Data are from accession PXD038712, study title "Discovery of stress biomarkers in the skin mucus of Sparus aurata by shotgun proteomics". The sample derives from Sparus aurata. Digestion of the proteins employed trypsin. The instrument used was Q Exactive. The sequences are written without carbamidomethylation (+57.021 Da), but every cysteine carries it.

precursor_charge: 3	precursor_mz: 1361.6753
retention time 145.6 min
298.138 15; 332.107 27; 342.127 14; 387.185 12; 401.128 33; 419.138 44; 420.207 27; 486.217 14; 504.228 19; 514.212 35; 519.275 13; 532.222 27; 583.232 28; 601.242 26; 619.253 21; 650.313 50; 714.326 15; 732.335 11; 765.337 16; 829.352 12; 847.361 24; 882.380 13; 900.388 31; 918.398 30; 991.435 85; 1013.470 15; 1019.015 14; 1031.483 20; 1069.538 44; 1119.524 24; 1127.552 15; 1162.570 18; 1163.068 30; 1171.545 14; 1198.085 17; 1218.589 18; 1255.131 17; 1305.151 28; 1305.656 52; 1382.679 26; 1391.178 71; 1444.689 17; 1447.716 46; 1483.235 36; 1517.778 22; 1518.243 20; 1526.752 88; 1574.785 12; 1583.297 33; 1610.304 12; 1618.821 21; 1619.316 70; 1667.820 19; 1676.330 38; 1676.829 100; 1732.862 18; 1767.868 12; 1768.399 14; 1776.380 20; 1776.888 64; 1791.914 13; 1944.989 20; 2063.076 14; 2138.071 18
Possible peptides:
  TDDSLSLDALSALGDTLAADTPRPELPEVKPEDMVSEGK - 0.99
Share of listed intensity explained: 88%; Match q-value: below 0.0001
Labelled peaks:
298.138 15 [none]; 332.107 27 [b_3]; 342.127 14 [internal PED]; 387.185 12 [internal SLDA]; 401.128 33 [b_4-H2O]; 419.138 44 [b_4]; 420.207 27 [y_4]; 486.217 14 [none]; 504.228 19 [a_5]; 514.212 35 [b_5-H2O]; 519.275 13 [y_5]; 532.222 27 [b_5]; 583.232 28 [none]; 601.242 26 [b_6-H2O]; 619.253 21 [b_6]; 650.313 50 [y_6]; 714.326 15 [b_7-H2O]; 732.335 11 [b_7]; 765.337 16 [y_7]; 829.352 12 [b_8-H2O]; 847.361 24 [b_8]; 882.380 13 [none]; 900.388 31 [b_9-H2O]; 918.398 30 [b_9]; 991.435 85 [y_9]; 1013.470 15 [b_10-H2O]; 1019.015 14 [y_18 2+]; 1031.483 20 [b_10]; 1069.538 44 [y_19 2+]; 1119.524 24 [y_10]; 1127.552 15 [none]; 1162.570 18 [y_21 2+]; 1163.068 30 [y_21 2+ M+1]; 1171.545 14 [b_12-H2O]; 1198.085 17 [y_22 2+]; 1218.589 18 [y_11]; 1255.131 17 [none]; 1305.151 28 [y_24 2+]; 1305.656 52 [y_24 2+ M+1]; 1382.679 26 [none]; 1391.178 71 [y_26 2+]; 1444.689 17 [y_13]; 1447.716 46 [y_27 2+]; 1483.235 36 [y_28 2+]; 1517.778 22 [none]; 1518.243 20 [y_29-NH3 2+]; 1526.752 88 [y_29 2+]; 1574.785 12 [y_30-NH3 2+]; 1583.297 33 [y_30 2+]; 1610.304 12 [y_31-NH3 2+]; 1618.821 21 [y_31 2+]; 1619.316 70 [y_31 2+ M+1]; 1667.820 19 [y_32-NH3 2+]; 1676.330 38 [y_32 2+]; 1676.829 100 [y_32 2+ M+1]; 1732.862 18 [y_33 2+]; 1767.868 12 [y_34-NH3 2+]; 1768.399 14 [none]; 1776.380 20 [y_34 2+]; 1776.888 64 [y_34 2+ M+1]; 1791.914 13 [none]; 1944.989 20 [none]; 2063.076 14 [none]; 2138.071 18 [y_19]